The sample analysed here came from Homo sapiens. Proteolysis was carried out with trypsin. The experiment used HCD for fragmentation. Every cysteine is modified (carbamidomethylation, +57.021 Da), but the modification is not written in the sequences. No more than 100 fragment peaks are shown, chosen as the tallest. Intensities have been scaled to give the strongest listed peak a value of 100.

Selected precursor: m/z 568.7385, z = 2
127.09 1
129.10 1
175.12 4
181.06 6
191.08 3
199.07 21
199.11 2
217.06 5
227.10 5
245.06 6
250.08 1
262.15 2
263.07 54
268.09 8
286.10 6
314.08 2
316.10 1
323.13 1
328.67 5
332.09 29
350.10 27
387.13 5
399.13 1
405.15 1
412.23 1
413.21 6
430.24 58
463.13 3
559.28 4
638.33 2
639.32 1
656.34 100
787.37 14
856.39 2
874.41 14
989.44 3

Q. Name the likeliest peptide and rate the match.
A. M(ox)DSMPEPASR
Est. probability: 99%
Competing matches: none close

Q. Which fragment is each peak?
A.
y1	175.12
b2-CH4SO	199.07
internal PE-CO	199.11
internal PE	227.10
b2-H2O	245.06
y2	262.15
b2	263.07
b3-CH4SO	286.10
y6++	328.67
b3-H2O	332.09
b3	350.10
y4-H2O	412.23
y4-NH3	413.21
y4	430.24
b4-H2O	463.13
y5	559.28
y6-H2O	638.33
y6-NH3	639.32
y6	656.34
y7	787.37
y8-H2O	856.39
y8	874.41
y9	989.44

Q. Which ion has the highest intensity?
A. The ion at m/z 656.34 is y6, corresponding to the last 6 residues (PEPASR), charge 1+.